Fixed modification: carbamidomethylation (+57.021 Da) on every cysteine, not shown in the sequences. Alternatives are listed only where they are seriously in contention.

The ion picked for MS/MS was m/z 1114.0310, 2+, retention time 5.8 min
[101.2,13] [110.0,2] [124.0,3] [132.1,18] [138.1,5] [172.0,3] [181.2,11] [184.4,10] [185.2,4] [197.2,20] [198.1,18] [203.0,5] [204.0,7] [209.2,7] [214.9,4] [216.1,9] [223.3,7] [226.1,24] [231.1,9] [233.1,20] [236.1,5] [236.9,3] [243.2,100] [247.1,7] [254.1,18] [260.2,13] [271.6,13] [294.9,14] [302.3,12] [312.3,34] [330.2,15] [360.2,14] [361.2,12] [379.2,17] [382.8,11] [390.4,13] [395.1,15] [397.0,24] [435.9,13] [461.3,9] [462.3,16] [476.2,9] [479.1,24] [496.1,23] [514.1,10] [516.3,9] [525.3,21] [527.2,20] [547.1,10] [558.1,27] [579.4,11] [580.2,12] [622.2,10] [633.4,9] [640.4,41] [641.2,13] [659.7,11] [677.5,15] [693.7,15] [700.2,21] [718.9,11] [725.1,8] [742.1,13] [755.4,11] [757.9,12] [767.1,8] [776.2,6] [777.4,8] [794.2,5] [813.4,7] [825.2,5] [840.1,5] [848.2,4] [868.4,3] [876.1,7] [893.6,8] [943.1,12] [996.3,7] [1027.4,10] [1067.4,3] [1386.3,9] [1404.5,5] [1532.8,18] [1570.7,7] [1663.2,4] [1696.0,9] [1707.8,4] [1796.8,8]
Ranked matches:
* NQSTTYPVYTESTDDKHLK, 0.98
Mods: none | Calculated monoisotopic mass: 2226.0441 Da | Explained intensity: 33% | Bonds covered: 9 of 18 | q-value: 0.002 | Stretches of unproven order: N1-Q2, P7-T13, K16-H17, L18-K19
Peak assignments: imm H at 110.0; b2-NH3 at 226.1; b2 at 243.2; y2 at 260.2; a3 at 302.3; b3-H2O at 312.3; b3 at 330.2; y3-H2O at 379.2; b5-H2O at 514.1; y4 at 525.3; y5 at 640.4; y5 isotope at 641.2; y6 at 755.4; y13++ at 767.1; y13 at 1532.8; b14-NH3 at 1570.7; y14 at 1696.0; y15 at 1796.8

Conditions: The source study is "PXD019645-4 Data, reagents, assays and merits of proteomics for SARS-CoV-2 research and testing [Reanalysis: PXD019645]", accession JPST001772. Enzyme: trypsin. Mass spectrometer used: Orbitrap Fusion Lumos. Fragment masses are of low resolution, good to about 0.5 m/z.